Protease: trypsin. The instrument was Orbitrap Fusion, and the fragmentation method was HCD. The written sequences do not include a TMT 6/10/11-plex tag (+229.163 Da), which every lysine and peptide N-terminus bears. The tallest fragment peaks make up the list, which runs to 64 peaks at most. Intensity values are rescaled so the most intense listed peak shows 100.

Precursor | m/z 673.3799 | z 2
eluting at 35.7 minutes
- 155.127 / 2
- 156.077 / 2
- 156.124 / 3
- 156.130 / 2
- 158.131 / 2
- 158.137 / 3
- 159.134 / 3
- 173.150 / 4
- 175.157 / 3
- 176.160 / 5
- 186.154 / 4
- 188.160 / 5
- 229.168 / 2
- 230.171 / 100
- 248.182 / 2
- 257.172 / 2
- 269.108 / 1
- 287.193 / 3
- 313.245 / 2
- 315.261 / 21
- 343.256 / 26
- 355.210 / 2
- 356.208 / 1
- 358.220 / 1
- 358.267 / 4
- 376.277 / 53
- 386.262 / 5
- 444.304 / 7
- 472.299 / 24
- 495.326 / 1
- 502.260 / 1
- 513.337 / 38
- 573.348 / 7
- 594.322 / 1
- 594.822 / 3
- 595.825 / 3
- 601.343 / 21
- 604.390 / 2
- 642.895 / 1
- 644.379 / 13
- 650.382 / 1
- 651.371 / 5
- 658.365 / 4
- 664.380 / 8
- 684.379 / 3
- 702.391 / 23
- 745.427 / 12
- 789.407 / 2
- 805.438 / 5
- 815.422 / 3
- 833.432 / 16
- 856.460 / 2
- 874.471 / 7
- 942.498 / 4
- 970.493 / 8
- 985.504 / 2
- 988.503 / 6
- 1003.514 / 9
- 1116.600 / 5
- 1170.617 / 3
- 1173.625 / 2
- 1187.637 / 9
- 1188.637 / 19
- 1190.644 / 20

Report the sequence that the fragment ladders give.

Converting the precursor at m/z 673.3799 (2+) to neutral mass gives 1344.745 Da.

y-ion series, C-terminus onward, starting at 19.018 (water plus a proton):
y1 376.277: +357.259 = K(+229.16)
y2 513.337: +137.060 = H
y3 644.379: +131.042 = M
y4 745.427: +101.048 = T
y5 874.471: +129.044 = E
y6 1003.514: +129.043 = E
Going from the last y ion to the whole peptide (MH+): 342.24 = L/I with the terminal +229.16

b ladder, starting at 1.007 for a proton, read from the N-terminus:
b1 343.256: +342.249 = L/I with the terminal +229.16
b2 472.299: +129.043 = E
b3 601.343: +129.044 = E
b4 702.391: +101.048 = T
b5 833.432: +131.041 = M
b6 970.493: +137.061 = H
Interval from the last b ion to the full peptide (MH+ less H2O): 357.25 = K(+229.16)

The peptide LEETMHK is the match, with a theoretical mass of 1344.748 Da. Caveat: nothing in these steps tells L from I.

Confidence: almost certain
Interpreted peaks: 230.17 = intact tag | 269.11 = int MH | 315.26 = a1+ | 343.26 = b1+ | 358.27 = y1-H2O+ | 376.28 = y1+ | 444.30 = a2+ | 472.30 = b2+ | 495.33 = y2-H2O+ | 502.26 = y6++ | 513.34 = y2+ | 573.35 = a3+ | 601.34 = b3+ | 644.38 = y3+ | 664.38 = prec-H2O++ | 684.38 = b4-H2O+ | 702.39 = b4+ | 745.43 = y4+ | 805.44 = a5+ | 815.42 = b5-H2O+ | 833.43 = b5+ | 856.46 = y5-H2O+ | 874.47 = y5+ | 942.50 = a6+ | 970.49 = b6+ | 985.50 = y6-H2O+ | 1003.51 = y6+